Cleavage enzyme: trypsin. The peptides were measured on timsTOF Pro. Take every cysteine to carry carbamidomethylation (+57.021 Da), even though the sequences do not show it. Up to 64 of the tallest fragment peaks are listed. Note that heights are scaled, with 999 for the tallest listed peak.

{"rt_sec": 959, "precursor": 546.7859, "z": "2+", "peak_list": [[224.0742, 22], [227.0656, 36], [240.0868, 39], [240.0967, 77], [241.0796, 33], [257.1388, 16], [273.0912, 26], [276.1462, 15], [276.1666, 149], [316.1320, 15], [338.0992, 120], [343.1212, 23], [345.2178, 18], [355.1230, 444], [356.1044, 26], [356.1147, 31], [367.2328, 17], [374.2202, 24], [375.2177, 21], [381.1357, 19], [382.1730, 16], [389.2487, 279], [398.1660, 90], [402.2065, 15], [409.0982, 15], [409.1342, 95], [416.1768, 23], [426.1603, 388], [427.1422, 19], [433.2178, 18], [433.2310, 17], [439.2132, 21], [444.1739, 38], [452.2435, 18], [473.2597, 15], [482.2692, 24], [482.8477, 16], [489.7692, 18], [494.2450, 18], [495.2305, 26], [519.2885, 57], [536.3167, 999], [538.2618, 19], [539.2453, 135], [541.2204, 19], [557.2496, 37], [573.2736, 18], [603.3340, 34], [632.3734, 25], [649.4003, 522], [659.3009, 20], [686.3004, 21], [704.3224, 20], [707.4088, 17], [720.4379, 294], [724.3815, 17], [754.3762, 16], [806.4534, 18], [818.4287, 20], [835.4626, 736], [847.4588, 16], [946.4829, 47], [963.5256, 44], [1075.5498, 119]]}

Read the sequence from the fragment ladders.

A precursor at m/z 546.7859 with charge 2+ means a neutral mass of 1091.557 Da.

y series, read from the C-terminus, starting from water plus a proton (19.018):
y2 276.1666: +257.1488 = tentatively E + K, or R + T, order unknown
y3 389.2487: +113.0821 = L/I
y4 536.3167: +147.0680 = F
y5 649.4003: +113.0836 = L/I
y6 720.4379: +71.0376 = A
y7 835.4626: +115.0247 = D
y8 963.5256: +128.0630 = Q
MH+ minus the last y ion: 129.04 = E

Start at 1.007 (a proton) and follow the b series from the N-terminus:
b(n) 444.1739: +443.1666 = an unread stretch
b(n) 557.2496: +113.0757 = L/I
b(n) 704.3224: +147.0728 = F
What remains between the final b ion and the whole peptide (MH+, less water)? 370.23 = an unread stretch

Combined: EQDALFL<gap 257.1488>. These steps give only the mass of each gap. Each L may be isoleucine.

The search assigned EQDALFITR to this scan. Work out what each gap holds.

257.1488 Da is TR, whose residues add up to 257.149.
Its calculated mass is 1091.561 Da, and the precursor gives 1091.557.

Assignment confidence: almost certain, 99%
Fragment ions: {"240.0967": "b2-H2O", "241.0796": "b2-NH3", "276.1666": "y2", "355.1230": "b3-H2O", "356.1044": "b3-NH3", "389.2487": "y3", "416.1768": "a4", "426.1603": "b4-H2O", "427.1422": "b4-NH3", "444.1739": "b4", "473.2597": "y8-H2O(2+)", "482.2692": "y8(2+)", "519.2885": "y4-NH3", "536.3167": "y4", "539.2453": "b5-H2O", "557.2496": "b5", "632.3734": "y5-NH3", "649.4003": "y5", "704.3224": "b6", "720.4379": "y6", "818.4287": "y7-NH3", "835.4626": "y7", "963.5256": "y8"}